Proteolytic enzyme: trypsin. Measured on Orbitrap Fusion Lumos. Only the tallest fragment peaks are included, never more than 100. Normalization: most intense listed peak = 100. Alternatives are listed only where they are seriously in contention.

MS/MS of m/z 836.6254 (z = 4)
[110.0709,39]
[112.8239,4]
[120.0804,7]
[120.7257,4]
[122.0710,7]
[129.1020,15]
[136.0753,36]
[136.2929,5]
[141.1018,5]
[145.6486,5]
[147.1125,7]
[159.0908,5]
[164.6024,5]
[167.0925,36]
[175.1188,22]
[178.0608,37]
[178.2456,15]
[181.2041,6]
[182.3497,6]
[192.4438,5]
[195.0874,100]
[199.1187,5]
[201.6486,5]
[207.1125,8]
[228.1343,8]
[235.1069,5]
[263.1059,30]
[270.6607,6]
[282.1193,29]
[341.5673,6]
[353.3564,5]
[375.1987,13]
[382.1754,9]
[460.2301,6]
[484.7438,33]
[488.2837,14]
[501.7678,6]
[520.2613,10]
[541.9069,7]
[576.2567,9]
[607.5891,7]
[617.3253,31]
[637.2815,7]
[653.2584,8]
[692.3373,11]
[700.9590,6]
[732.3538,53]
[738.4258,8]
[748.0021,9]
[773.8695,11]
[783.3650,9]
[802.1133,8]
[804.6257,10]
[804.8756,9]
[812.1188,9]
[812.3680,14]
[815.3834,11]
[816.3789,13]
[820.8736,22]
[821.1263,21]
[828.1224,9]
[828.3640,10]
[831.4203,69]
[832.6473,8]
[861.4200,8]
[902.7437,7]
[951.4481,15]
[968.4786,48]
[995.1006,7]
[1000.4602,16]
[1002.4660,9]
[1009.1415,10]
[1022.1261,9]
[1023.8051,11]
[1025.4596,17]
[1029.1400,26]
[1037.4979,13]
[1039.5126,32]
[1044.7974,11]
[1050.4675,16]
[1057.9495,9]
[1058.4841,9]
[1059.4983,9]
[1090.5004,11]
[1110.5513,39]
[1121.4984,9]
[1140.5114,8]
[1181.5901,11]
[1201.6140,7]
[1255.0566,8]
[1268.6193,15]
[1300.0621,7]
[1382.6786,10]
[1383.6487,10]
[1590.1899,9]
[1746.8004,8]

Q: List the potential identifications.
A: GHSFFIM[+15.9949]HEKYEEM[+15.9949]YNSAAAHVDEIAER (99%)

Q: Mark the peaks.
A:
110.07 imm H
120.08 imm F
136.08 imm Y
167.09 a2
175.12 y1
195.09 b2
207.11 int SF-CO
235.11 int SF
282.12 b3
375.20 y3
382.18 int SFF
484.74 y8++
488.28 y4
520.26 y9++
576.26 b5
617.33 y5
732.35 y6
748.00 y19+++
831.42 y7
951.45 y8-NH3
968.48 y8
1039.51 y9
1050.47 y26+++
1110.55 y10
1121.50 y19++
1181.59 y11
1268.62 y12

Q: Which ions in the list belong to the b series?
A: b2, b3 and b5.

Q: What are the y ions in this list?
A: y1, y3, y4, y5, y6, y7, y8, y9, y10, y11, y12, y19 and y26.

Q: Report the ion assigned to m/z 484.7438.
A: The peak at m/z 484.7438 is assigned to y8++, which represents the last 8 residues (HVDEIAER), charge 2+.

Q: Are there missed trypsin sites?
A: 1, located after K10.